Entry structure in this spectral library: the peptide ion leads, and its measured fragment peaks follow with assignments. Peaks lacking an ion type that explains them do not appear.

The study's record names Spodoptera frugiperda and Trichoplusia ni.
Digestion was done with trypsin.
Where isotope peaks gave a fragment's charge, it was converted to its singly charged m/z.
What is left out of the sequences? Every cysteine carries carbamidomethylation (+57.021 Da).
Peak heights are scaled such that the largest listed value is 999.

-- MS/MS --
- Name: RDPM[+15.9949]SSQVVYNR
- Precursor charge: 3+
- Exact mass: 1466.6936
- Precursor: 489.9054
	818.35=193 "b7"
	778.42=204 "y6"
	761.39=146 "y6-NH3"
	672.28=103 "b6-H2O"
	650.36=447 "y5"
	603.25=167 "b5"
	585.25=202 "b5-H2O"
	551.29=674 "y4"
	516.22=506 "b4"
	452.23=532 "y3"
	369.19=242 "b3"
	272.14=487 "b2"
	216.10=370 "internal SQ"
	175.12=475 "y1"
	136.08=999 "Y immonium"
Confidence: 0.99

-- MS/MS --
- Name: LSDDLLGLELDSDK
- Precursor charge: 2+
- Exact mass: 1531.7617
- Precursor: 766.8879
	1419.68=80 "y13"
	1332.66=87 "y12"
	1102.60=109 "y10"
	989.51=519 "y9"
	876.43=999 "y8"
	819.41=154 "y7"
	706.32=267 "y6"
	688.31=86 "y6-H2O"
	577.28=344 "y5"
	544.26=150 "b5"
	526.25=89 "b5-H2O"
	516.27=219 "a5"
	464.20=360 "y4"
	431.18=574 "b4"
	413.24=99 "internal LGLE"
	413.17=200 "b4-H2O"
	403.18=160 "a4"
	349.17=426 "y3"
	344.14=159 "internal DDL"
	342.20=84 "internal DLL"
	318.09=607 "internal SDD"
	316.15=136 "b3"
	300.16=176 "internal GLE"
	298.14=120 "b3-H2O"
	262.14=131 "y2"
	243.13=80 "internal LE"
	229.12=162 "internal DL"
	227.18=111 "internal LL"
	203.07=94 "internal SD"
	201.12=356 "b2"
	199.18=105 "internal LL-CO"
	183.11=95 "b2-H2O"
	173.13=281 "a2"
	171.11=129 "internal LG"
	147.11=134 "y1"
	129.10=103 "y1-H2O"
Confidence: 0.99

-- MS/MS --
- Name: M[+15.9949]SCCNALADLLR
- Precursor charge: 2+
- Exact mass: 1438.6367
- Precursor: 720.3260
	1292.61=248 "y11"
	1205.58=466 "y10"
	1045.55=803 "y9"
	1028.52=158 "y9-NH3"
	885.52=798 "y8"
	868.49=140 "y8-NH3"
	771.47=696 "y7"
	700.44=928 "y6"
	587.35=999 "y5"
	516.31=447 "y4"
	401.29=920 "y3"
	395.10=378 "b3"
	331.11=230 "b3-CH4SO"
	288.20=431 "y2"
	235.07=372 "b2"
	207.08=371 "a2"
	185.13=277 "internal AL"
	175.12=974 "y1"
	171.08=151 "b2-CH4SO"
	157.13=489 "internal AL-CO"
	133.04=567 "C(cam) immonium"
Confidence: 0.99